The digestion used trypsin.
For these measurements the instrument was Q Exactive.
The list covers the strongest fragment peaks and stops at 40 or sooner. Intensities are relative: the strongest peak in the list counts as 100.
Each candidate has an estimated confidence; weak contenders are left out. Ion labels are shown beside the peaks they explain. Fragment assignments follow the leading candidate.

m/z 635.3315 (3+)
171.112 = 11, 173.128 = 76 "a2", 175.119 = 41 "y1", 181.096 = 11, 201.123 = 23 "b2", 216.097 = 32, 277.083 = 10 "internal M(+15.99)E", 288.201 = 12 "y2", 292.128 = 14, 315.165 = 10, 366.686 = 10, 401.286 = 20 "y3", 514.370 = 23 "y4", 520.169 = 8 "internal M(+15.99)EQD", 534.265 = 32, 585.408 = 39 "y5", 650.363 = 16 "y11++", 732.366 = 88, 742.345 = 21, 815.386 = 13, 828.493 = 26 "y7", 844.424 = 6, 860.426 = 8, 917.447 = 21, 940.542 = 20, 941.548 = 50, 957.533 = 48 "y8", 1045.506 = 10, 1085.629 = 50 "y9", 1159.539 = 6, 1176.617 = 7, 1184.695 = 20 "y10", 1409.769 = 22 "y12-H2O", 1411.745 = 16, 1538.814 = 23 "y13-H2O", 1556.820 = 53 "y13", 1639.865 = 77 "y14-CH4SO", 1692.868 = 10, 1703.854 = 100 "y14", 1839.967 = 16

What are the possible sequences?
SLM(+15.99)EQDVKENEALLLR
Confidence: almost certain, 99%

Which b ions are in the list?
b2.

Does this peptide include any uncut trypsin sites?
Yes, 1; the enzyme did not cut after K8.

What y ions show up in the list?
y1, y2, y3, y4, y5, y7, y8, y9, y10, y11, y13 and y14.